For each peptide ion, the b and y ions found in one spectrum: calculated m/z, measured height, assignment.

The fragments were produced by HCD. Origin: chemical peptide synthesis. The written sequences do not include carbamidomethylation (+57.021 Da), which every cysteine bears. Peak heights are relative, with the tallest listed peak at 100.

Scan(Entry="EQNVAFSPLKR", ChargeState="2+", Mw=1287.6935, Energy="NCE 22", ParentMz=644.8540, mz_values=[175.119,258.108,372.151,409.748,459.282,471.220,513.351,516.303,542.257,580.333,600.383,689.325,747.451,776.357,818.488,917.557,1031.600], intensity_values=[10.0,21.0,20.0,3.0,2.0,20.0,17.0,23.0,9.0,14.0,31.0,6.0,46.0,3.0,100.0,14.0,29.0], ion=["y1","b2","b3","y7^2","y8^2","b4","y4","y9^2","b5","y10^2","y5","b6","y6","b7","y7","y8","y9"])

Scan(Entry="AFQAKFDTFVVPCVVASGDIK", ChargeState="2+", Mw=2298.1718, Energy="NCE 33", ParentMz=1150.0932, mz_values=[147.113,219.113,260.197,347.171,418.208,432.245,519.277,546.303,590.314,689.383,693.372,788.451,808.399,909.446,1045.535,1056.515,1144.603,1155.583,1243.672,1254.652,1390.740,1491.788,1606.815,1753.883], intensity_values=[5.0,14.0,18.0,39.0,19.0,6.0,16.0,4.0,27.0,15.0,20.0,7.0,9.0,4.0,100.0,5.0,26.0,12.0,10.0,12.0,7.0,10.0,8.0,9.0], ion=["y1","b2","y2","b3","b4","y4","y5","b5","y6","y7","b6","y8","b7","b8","y10","b9","y11","b10","y12","b11","y13","y14","y15","y16"])

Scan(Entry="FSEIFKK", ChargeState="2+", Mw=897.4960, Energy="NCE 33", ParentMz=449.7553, mz_values=[147.113,235.108,275.208,364.150,376.221,422.276,477.234,535.360,664.403,751.435], intensity_values=[40.0,21.0,49.0,10.0,11.0,45.0,11.0,34.0,45.0,100.0], ion=["y1","b2","y2","b3","y6^2","y3","b4","y4","y5","y6"])

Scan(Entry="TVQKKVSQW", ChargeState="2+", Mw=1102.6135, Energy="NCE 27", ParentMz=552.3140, mz_values=[201.123,205.097,450.269,452.256,501.790,647.351,684.440,775.446,903.505], intensity_values=[80.0,20.0,40.0,100.0,40.0,40.0,20.0,40.0,80.0], ion=["b2","y1","b8^2","y7^2","y8^2","y5","b6","y6","y7"])

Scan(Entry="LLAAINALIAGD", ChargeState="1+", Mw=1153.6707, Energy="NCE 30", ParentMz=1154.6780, mz_values=[227.175,298.213,369.250,375.187,482.334,596.377,667.414,780.498,893.582], intensity_values=[6.0,28.0,47.0,3.0,26.0,38.0,100.0,51.0,7.0], ion=["b2","b3","b4","y4","b5","b6","b7","b8","b9"])

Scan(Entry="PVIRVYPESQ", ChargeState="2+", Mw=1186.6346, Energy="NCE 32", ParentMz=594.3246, mz_values=[147.076,197.128,234.108,310.213,364.726,413.253,460.204,466.314,477.774,521.290,565.382,623.267,728.445,825.498,878.437,954.541,991.521,1041.573,1090.589], intensity_values=[67.0,15.0,76.0,3.0,21.0,10.0,39.0,14.0,13.0,5.0,19.0,6.0,99.0,3.0,7.0,100.0,29.0,31.0,10.0], ion=["y1","b2","y2","b3","b6^2","b7^2","y4","b4","b8^2","b9^2","b5","y5","b6","b7","y7","b8","y8","b9","y9"])

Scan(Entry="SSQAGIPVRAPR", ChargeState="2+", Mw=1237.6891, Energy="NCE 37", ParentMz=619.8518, mz_values=[175.071,175.119,272.172,303.130,343.209,348.219,374.167,404.761,431.188,433.272,468.791,499.310,532.820,544.273,576.336,695.431,808.515,865.537,896.495,936.574,967.532,1064.585], intensity_values=[22.6,58.1,29.0,41.9,41.9,61.3,25.8,9.7,61.3,12.9,22.6,3.2,32.3,12.9,29.0,100.0,3.2,35.5,16.1,25.8,9.7,16.1], ion=["b2","y1","y2","b3","y3","y6^2","b4","y7^2","b5","y8^2","y9^2","y4","y10^2","b6","y11^2","y6","y7","y8","b9","y9","b10","b11"])

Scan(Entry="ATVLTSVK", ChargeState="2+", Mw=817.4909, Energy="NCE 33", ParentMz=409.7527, mz_values=[147.113,173.092,246.181,272.160,333.213,374.234,434.261,547.345,646.413,747.461], intensity_values=[33.0,32.0,20.0,2.0,29.0,1.0,62.0,100.0,65.0,12.0], ion=["y1","b2","y2","b3","y3","y7^2","y4","y5","y6","y7"])

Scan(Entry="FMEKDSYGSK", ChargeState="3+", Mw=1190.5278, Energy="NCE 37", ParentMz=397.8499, mz_values=[147.113,234.145,279.116,291.166,392.695,454.230,541.262,656.289,784.384,913.426], intensity_values=[62.0,59.0,6.0,100.0,9.0,44.0,60.0,90.0,33.0,14.0], ion=["y1","y2","b2","y3","y7^2","y4","y5","y6","y7","y8"])

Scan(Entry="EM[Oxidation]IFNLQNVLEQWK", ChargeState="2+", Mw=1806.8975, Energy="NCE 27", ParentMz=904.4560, mz_values=[147.113,277.085,333.192,390.169,461.251,537.238,590.293,651.281,703.377,709.875,764.365,766.417,802.446,892.423,916.489,1006.466,1044.547,1105.535,1157.631,1218.619,1271.674,1347.661,1418.743,1475.720,1531.827], intensity_values=[18.0,78.0,43.0,57.0,35.0,14.0,60.0,11.0,67.0,8.0,23.0,8.0,24.0,7.0,74.0,5.0,100.0,12.0,58.0,5.0,87.0,4.0,49.0,1.0,22.0], ion=["y1","b2","y2","b3","y3","b4","y4","b5","y5","y11^2","b6","y12^2","y6","b7","y7","b8","y8","b9","y9","b10","y10","b11","y11","b12","y12"])